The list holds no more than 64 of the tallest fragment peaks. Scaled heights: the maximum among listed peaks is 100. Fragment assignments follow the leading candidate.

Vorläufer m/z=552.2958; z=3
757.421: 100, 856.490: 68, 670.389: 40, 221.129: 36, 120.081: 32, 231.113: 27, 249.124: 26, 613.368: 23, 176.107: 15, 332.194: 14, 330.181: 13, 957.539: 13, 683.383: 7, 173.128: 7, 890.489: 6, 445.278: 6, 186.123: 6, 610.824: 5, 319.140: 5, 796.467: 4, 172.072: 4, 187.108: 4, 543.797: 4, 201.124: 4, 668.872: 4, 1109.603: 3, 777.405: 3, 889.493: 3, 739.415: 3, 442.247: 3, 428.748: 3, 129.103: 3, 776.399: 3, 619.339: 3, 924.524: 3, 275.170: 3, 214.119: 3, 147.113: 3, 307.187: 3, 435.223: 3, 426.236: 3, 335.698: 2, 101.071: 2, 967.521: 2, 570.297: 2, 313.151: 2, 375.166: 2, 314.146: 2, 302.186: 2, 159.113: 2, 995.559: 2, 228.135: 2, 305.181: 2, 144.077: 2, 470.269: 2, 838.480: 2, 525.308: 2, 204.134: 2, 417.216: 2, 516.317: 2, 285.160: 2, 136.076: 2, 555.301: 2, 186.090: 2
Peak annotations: 147.11 y(1), 204.13 y(2), 305.18 y(3), 442.25 y(4), 570.30 y(5), 683.38 y(6), 796.47 y(7), 924.52 y(8), 995.56 y(9), 1109.60 y(10), 555.30 y(10) 2+, 619.34 y(11) 2+, 668.87 y(12) 2+, 172.07 b(2), 319.14 b(3), 129.10 y(1)-H2O, 186.12 y(2)-H2O, 187.11 y(2)-NH3, 610.82 y(11)-NH3 2+, 144.08 a(2), 101.07 imm Q, 120.08 imm F
Best hit: NGFVQNAQILQHTGK
Match confidence: very strong
Modified residues: none
Elemental formula: C72H115N23O22
Precursor error: +4.1 ppm
Backbone bonds with an ion: 13 of 14
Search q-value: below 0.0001
From protein: 6-phosphogluconolactonase (Celly_2210, F0RFQ6)
Species: Cellulophaga lytica
Order not fixed by the main ion series: N1-G2
Apparently also in the isolation window: FTVSGPAIGGAK (2+), giving 249.12 b(2), 275.17 y(3), 332.19 y(4), 435.22 b(4), 445.28 y(5), 516.32 y(6), 613.37 y(7), 670.39 y(8), 757.42 y(9), 856.49 y(10), 957.54 y(11)

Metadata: Species in the dataset: Cellulophaga lytica and Pseudosulfitobacter pseudonitzschiae. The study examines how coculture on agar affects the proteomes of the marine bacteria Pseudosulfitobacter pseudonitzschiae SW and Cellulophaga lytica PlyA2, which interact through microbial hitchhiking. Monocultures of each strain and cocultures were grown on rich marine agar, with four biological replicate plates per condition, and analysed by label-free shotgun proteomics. Conditions of this sample: material: cells from agar colonies; medium: RMAR agar (1.2% agar). Peptides were produced with trypsin as the protease. How were the spectra acquired? On Orbitrap Exploris 480, using HCD.